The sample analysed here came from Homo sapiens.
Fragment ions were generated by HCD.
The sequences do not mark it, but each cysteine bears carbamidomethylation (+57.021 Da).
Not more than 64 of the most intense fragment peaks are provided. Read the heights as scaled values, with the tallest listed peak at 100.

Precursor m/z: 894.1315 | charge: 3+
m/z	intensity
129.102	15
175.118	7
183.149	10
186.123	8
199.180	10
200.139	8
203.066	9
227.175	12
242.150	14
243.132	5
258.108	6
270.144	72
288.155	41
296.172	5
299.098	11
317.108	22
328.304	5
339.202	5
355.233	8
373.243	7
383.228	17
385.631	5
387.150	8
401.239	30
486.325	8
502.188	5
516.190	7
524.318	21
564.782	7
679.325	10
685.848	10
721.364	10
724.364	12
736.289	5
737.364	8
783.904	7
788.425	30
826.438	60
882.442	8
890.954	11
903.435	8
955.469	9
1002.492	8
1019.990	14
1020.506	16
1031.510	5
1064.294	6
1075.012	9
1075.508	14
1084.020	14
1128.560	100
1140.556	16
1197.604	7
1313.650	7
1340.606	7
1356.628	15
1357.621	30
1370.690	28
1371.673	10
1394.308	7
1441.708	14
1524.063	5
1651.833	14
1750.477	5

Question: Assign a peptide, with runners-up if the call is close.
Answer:
#1 SSLLLQEEEPLAGGKPGADGGSLEAVR (confidence 0.99)

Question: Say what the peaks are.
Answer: {"y1": 175.118, "y8": 788.425, "y9": 903.435, "y11": 1031.510, "y12": 1128.560, "y12++": 564.782, "y14": 1313.650, "y15": 1370.690, "y15++": 685.848, "y16": 1441.708, "y16++": 721.364, "y18": 1651.833, "y18++": 826.438, "y19++": 890.954, "y20++": 955.469, "y21++": 1019.990, "y22++": 1084.020, "y23++": 1140.556, "b3": 288.155, "b4": 401.239, "y22-H2O++": 1075.012, "y22-NH3++": 1075.508, "b3-H2O": 270.144, "b4-H2O": 383.228, "b8-H2O": 882.442, "a4": 373.243, "int GK": 186.123, "int LL-CO": 199.180, "int LL": 227.175, "int LQ": 242.150, "int LE": 243.132, "int QE": 258.108, "int DGGS": 317.108, "int PLAG": 339.202, "int LLQ": 355.233, "int QEE": 387.150, "int QEEE": 516.190, "int PLAGGK": 524.318}

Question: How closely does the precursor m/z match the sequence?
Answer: The calculated m/z comes out at 894.1311, for an error of +0.4 ppm.

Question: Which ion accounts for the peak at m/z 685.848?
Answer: The signal at m/z 685.848 is annotated y15++: the last 15 residues (GGKPGADGGSLEAVR), charge 2+.

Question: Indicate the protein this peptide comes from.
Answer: Integrator complex subunit 1 (INTS1, Q8N201), residues 1584 to 1610.

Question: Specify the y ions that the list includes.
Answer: y1, y8, y9, y11, y12, y14, y15, y16, y18, y19, y20, y21, y22 and y23.